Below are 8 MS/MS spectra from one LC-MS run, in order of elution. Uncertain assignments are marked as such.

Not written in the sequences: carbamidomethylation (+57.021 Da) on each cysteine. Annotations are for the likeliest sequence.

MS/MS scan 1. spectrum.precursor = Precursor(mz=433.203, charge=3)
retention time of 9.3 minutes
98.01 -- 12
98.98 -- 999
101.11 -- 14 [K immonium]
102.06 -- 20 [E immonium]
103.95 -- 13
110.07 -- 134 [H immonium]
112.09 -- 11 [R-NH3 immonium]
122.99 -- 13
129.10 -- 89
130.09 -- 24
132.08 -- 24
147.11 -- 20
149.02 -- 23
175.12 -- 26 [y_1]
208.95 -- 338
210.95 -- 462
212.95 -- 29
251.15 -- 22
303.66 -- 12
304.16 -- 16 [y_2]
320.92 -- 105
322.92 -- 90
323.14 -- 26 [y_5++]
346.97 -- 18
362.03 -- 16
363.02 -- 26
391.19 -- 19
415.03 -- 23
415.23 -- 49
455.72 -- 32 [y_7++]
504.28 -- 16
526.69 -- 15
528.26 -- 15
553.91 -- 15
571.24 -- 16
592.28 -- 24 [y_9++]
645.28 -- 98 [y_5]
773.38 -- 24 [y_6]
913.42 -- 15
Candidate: NCLHKPDEER (60%); alternatively NCIHKPDEER (25%)

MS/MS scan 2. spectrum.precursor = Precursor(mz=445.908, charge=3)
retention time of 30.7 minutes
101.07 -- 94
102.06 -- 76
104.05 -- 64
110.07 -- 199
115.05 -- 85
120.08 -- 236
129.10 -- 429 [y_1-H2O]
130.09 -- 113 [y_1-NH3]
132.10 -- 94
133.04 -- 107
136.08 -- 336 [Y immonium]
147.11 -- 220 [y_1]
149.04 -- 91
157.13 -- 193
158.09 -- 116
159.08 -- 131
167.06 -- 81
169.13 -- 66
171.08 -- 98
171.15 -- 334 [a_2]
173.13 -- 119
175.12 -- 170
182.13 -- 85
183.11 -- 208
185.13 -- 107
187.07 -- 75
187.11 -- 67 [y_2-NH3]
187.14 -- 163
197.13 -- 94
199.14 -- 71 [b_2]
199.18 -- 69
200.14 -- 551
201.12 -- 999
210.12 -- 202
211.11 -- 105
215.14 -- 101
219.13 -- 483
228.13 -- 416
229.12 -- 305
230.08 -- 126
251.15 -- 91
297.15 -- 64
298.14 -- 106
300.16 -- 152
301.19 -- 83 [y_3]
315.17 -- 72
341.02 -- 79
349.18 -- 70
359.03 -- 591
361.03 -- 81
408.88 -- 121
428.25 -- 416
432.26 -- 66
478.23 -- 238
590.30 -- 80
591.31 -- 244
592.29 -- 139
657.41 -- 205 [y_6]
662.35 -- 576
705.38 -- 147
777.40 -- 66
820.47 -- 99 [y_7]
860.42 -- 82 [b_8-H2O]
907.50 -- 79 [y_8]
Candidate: VVDNSYSLRPGK with an M+1 precursor (90%)
Calculated monoisotopic mass: 1333.6990 Da; Source protein: Metalloendopeptidase (GL50803_009508, A8BNI1)

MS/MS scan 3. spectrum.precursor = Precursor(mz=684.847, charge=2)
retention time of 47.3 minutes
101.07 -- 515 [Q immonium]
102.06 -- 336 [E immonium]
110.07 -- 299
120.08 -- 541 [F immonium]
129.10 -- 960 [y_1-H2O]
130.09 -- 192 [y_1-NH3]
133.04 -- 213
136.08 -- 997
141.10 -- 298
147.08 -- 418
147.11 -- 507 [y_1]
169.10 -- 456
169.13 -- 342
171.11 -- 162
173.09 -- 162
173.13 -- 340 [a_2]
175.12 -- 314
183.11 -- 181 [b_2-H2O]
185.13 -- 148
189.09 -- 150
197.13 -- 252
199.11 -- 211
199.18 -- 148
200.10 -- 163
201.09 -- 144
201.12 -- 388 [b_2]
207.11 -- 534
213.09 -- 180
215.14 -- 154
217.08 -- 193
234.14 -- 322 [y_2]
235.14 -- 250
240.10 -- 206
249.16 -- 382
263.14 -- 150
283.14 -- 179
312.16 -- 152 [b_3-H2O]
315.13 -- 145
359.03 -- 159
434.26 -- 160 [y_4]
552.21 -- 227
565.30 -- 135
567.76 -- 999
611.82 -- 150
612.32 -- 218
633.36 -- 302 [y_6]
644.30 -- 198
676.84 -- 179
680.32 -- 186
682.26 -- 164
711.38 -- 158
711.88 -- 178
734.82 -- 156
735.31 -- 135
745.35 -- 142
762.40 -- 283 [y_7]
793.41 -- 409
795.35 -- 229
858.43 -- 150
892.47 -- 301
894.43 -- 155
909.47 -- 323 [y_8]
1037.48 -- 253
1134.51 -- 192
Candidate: LSEQFEAQSISK with an M+2 precursor (99%)
Calculated monoisotopic mass: 1365.6776 Da; Source protein: Uncharacterized protein (GL50803_0015847, A8BZ00)

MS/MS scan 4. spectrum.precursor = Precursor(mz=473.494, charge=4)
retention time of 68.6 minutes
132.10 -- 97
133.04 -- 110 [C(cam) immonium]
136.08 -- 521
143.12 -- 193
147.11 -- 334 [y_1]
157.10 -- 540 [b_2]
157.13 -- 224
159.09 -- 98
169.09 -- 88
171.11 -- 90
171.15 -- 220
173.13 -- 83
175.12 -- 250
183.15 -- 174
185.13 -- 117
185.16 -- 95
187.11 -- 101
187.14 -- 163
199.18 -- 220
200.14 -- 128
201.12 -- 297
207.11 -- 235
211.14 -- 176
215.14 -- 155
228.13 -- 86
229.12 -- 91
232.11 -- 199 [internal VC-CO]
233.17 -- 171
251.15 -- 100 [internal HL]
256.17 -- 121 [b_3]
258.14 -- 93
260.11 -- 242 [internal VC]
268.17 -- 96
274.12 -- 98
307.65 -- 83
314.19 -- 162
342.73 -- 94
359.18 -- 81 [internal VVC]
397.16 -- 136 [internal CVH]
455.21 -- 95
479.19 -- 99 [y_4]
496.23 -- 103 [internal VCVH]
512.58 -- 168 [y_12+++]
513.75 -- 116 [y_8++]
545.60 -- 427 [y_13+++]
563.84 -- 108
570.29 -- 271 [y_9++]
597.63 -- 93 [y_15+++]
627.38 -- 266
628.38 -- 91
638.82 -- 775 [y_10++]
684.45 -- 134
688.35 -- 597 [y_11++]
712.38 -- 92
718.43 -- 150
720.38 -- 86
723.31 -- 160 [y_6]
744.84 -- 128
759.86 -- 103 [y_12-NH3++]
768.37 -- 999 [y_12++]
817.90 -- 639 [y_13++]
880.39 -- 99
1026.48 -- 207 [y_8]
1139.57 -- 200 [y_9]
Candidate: VGVVCVHLFRPFCGDK with an M+1 precursor (99%)
Calculated monoisotopic mass: 1888.9440 Da; Source protein: Pyruvate-flavodoxin oxidoreductase (GL50803_0017063, A8B852)

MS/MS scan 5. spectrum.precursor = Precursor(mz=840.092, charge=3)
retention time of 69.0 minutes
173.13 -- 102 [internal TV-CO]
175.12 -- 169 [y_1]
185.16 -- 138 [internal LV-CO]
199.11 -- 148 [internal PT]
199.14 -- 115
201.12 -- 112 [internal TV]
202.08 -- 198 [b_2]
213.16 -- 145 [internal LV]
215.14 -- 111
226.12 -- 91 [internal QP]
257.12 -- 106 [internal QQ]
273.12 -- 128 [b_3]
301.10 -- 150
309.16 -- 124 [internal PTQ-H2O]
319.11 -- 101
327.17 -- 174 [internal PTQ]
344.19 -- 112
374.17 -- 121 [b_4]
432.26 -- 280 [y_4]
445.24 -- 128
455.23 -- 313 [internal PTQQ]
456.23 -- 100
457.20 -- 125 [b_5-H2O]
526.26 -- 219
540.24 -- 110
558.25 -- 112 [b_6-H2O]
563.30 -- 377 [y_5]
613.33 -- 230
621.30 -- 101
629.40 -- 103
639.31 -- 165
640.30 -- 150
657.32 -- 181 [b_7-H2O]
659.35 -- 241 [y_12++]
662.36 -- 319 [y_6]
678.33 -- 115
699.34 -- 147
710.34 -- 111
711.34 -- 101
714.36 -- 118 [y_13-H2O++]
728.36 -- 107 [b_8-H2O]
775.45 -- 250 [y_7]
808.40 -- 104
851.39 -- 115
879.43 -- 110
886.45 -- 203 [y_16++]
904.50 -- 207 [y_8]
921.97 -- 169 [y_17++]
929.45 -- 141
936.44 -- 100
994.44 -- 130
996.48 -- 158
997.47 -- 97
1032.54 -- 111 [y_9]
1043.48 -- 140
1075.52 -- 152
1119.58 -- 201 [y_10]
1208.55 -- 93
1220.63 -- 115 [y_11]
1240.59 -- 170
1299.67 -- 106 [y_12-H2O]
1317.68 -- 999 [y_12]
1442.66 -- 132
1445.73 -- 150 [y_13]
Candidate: NSATTTVAPTQQPTSQELVMGSIR with an M+1 precursor (99%)
Calculated monoisotopic mass: 2516.2541 Da

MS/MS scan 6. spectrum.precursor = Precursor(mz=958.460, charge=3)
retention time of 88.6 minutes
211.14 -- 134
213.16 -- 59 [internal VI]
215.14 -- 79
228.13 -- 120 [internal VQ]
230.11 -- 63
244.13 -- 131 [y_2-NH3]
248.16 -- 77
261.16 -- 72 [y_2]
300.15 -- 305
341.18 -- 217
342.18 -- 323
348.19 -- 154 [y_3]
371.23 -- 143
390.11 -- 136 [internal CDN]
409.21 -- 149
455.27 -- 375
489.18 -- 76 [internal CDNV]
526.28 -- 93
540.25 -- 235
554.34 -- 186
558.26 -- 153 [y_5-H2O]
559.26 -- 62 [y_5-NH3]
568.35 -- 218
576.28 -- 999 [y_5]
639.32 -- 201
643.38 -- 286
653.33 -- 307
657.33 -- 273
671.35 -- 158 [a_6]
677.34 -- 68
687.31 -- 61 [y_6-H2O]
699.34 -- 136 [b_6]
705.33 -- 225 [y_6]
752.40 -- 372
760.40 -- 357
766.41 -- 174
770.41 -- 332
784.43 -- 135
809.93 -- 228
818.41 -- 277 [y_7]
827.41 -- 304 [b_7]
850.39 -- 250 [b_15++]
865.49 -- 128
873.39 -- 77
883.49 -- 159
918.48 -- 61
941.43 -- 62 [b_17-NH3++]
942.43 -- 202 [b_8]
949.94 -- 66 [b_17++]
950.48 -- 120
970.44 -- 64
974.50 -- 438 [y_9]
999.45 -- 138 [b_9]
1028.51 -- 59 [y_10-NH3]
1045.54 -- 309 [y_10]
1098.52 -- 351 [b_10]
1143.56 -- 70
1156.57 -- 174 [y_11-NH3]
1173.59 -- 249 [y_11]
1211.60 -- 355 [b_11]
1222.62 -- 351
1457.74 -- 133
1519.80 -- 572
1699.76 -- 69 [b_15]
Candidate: HYGLDLQN(+0.98)GVICDNVQAGVLEPMSNK with an M+1 precursor (90%)
Calculated monoisotopic mass: 2871.3531 Da; Source protein: T-complex protein 1 subunit alpha (GL50803_0091919, E2RTR0)

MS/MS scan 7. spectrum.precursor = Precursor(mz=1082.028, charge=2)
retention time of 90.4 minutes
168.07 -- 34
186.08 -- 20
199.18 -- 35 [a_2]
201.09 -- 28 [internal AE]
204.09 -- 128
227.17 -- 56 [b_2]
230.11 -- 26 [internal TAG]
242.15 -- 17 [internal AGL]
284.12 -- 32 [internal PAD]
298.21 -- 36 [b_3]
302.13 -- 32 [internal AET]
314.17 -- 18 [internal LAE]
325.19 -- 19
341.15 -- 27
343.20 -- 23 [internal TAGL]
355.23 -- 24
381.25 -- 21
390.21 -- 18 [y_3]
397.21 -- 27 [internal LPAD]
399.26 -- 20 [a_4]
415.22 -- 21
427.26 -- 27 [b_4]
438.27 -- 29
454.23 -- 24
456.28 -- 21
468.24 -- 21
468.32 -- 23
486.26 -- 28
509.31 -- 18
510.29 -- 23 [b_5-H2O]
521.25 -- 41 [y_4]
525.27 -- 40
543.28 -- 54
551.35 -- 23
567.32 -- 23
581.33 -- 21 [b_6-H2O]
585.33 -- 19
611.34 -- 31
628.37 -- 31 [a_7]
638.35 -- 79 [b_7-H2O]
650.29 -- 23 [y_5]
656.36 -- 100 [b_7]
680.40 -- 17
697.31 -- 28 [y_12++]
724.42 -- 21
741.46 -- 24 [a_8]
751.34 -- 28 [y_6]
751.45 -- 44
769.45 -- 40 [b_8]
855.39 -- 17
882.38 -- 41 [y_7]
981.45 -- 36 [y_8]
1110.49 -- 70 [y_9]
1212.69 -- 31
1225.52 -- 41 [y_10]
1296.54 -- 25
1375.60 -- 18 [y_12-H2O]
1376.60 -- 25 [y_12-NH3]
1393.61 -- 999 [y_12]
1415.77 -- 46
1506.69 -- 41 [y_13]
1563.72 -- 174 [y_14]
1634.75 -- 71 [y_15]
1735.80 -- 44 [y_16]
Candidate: LLAETAGLPADEVMTEMQSR with an M+1 precursor (99%)
Calculated monoisotopic mass: 2161.0395 Da; Source protein: CCT-theta (GL50803_0013500, A8BAU7)

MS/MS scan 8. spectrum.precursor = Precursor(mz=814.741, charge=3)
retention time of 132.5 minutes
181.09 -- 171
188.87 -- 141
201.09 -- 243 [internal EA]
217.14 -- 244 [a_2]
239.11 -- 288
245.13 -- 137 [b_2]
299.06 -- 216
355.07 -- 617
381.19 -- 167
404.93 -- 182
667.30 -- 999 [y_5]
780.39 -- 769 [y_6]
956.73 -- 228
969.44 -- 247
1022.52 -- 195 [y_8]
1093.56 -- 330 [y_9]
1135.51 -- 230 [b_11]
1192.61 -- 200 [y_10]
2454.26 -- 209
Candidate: LMEAAFAGNTELVAELLEEYAR with an M+2 precursor (90%)
Calculated monoisotopic mass: 2439.1992 Da; Source protein: Ankyrin repeat protein 1 (GL50803_0016435, A8BL12)

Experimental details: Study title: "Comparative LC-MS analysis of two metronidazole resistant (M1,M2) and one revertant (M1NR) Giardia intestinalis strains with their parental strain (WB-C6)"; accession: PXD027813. The sample was sourced from Giardia lamblia ATCC 50803. The sample was digested using trypsin. Setup: Q Exactive Plus, HCD.